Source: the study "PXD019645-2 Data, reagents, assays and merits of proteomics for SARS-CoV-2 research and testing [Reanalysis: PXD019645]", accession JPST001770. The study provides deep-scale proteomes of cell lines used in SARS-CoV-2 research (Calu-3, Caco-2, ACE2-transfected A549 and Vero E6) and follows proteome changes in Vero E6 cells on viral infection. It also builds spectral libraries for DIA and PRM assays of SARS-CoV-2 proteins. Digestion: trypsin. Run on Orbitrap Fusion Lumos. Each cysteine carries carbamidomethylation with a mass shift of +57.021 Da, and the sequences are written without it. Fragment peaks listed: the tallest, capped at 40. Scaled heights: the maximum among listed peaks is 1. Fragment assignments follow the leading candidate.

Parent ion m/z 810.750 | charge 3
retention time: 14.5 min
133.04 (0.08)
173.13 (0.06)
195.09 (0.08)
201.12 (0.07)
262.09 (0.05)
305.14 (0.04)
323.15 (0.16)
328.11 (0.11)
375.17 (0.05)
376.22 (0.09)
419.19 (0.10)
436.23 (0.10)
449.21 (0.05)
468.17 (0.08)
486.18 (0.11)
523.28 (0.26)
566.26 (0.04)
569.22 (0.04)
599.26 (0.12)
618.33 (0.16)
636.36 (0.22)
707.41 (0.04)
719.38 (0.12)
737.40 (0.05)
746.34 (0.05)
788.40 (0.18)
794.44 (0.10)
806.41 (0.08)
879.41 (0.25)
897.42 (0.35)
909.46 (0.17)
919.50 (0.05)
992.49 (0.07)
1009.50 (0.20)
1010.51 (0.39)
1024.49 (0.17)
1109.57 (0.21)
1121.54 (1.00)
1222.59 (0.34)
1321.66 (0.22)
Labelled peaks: y4+ at 376.22, y5+ at 523.28, y7+ at 707.41, y8+ at 794.44, y9+ at 909.46, y10+ at 1024.49, y11+ at 1121.54, y12+ at 1222.59, y13+ at 1321.66, b2+ at 195.09, b3+ at 323.15, b4+ at 436.23, b7+ at 737.40, b8+ at 897.42, b8++ at 449.21, b9+ at 1010.51, b10+ at 1109.57, y2-NH3+ at 201.12, b6-H2O+ at 618.33, b7-H2O+ at 719.38, b8-H2O+ at 879.41, b9-H2O+ at 992.49, int(TC) at 262.09, int(PDD) at 328.11, int(ITC) at 375.17, int(PDDSA) at 486.18, int(PDDSAI) at 599.26, imm C(cam) at 133.04
What it could be: {"GHQLSITCLVVTPDDSAIFSAAK": "firm"}
Modifications: only the fixed ones
Elemental formula: C106H172N28O35S
Intensity explained: 81%
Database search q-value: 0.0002
Measured neutral mass: 2429.228 Da